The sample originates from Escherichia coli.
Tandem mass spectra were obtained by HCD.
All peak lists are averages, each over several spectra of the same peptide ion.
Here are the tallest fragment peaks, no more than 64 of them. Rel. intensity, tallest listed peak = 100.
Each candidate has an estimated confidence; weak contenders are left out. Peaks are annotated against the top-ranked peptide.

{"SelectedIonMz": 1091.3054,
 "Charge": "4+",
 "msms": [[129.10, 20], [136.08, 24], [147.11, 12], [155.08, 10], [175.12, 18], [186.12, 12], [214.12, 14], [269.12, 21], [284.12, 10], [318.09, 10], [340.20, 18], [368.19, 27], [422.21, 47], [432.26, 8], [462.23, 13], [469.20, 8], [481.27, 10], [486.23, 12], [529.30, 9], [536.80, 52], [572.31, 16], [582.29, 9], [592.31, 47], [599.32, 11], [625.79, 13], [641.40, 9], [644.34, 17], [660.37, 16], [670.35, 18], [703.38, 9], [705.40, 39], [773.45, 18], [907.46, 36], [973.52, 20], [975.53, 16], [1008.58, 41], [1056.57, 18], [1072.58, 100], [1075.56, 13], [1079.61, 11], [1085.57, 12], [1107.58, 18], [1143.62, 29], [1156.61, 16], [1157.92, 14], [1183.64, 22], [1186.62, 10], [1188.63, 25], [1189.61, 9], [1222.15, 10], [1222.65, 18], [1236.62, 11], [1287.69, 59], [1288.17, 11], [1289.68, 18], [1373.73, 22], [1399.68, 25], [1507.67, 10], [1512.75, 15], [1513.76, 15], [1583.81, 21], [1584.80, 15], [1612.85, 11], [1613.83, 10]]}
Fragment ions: 147.11: y1 +K, 422.21: y3 +M[+15.9949]Q, 592.31: y5 +GI, 705.40: y6 +L, 975.53: y9 +GNV, 1072.58: y10 +P, 536.80: y10^2+, 1143.62: y11 +A, 572.31: y11^2+, 432.26: b4, 660.37: b6 +EV, 773.45: b7 +I, 973.52: b9 +AE, 1188.63: b11 +TN, 1287.69: b12 +V, 644.34: b12^2+, 1612.85: b15 +PLD, 1222.65: b23^2+, 1288.17: b24^2+ +M, 129.10: y1-H2O, 641.40: y6-CH4SO, 1008.58: y10-CH4SO, 1079.61: y11-CH4SO, 670.35: y13-H2O^2+, 1056.57: b10-H2O, 155.08: internal-PG, 186.12: internal-NV-CO, 214.12: internal-NV, 269.12: internal-PGN, 318.09: internal-SDD, 368.19: internal-PGNV, 481.27: internal-PGNVL, 1189.61: b11 isotope, 1613.83: b15 isotope
Proposed peptide: KFGVEVIAETNVPLDPN[+0.9840]VHQAIAMVESDDVAPGNVLGIM[+15.9949]QK
ID confidence: 0.90
PTMs: deamidation on N17 and oxidation on M39; Chemical formula: C191H309N49O63S2; Intensity explained: 64%; Bonds covered: 16 of 40; Species: Escherichia coli; Order not shown by the fragments: K1-V4, E5-V6, A8-E9, T10-N11, P13-D15, P16-A23, V25-V30, G33-V35, G37-I38, M39-Q40